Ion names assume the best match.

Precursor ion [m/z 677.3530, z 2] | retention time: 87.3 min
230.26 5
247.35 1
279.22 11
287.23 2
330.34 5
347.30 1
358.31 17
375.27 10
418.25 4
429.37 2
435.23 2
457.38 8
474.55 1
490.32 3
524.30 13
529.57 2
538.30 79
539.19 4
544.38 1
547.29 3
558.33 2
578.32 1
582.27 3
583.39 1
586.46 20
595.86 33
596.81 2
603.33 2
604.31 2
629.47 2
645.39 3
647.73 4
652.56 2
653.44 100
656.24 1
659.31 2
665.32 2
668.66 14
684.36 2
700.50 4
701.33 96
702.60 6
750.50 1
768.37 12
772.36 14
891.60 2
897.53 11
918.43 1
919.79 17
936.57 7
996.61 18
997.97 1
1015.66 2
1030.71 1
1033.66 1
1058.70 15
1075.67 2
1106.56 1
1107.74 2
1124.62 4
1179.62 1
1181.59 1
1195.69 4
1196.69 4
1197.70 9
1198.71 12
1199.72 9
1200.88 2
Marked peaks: 279.22 (y2 +PY), 582.27 (y4 +FR), 653.44 (y5 +A), 768.37 (y6 +D), 897.53 (y7 +E), 996.61 (y8 +V), 358.31 (b1 +[TMT6plex]-Q), 457.38 (b2 +V), 586.46 (b3 +E), 701.33 (b4 +D), 772.36 (b5 +A), 1075.67 (b7 +FR), 538.30 (b7 2+), 418.25 (y3-NH3), 1058.70 (b7-NH3), 330.34 (a1), 429.37 (a2), 668.66 (parent-H2O 2+), 583.39 (y4 iso1)
Likeliest peptide: [TMT6plex]-QVEDAFRPY
Confidence: 0.99
Alternative assignments: none found
Modified residues: a TMT 6/10/11-plex tag on the N-terminus
Intensity explained: 68%
Source protein: Nucleolin S homeolog (PAPYR_8034, A0ABQ8UBH7)
Observed mass: 1352.691 Da
Peptide ends: one end was not made by the enzyme
Stretches of unproven order: F6-R7, P8-Y9

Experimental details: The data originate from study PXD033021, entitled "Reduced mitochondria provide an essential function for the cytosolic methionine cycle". In terms of species, the sample is from Paratrimastix pyriformis. Conditions of this sample: material: cells; tmt channels: differential centrifugation subcellular fractions (LOPIT). Proteolytic enzyme: trypsin. The mass spectrometer used was Orbitrap Fusion, with CID as the fragmentation method. Low-resolution MS/MS; allow 0.5 m/z on fragment masses.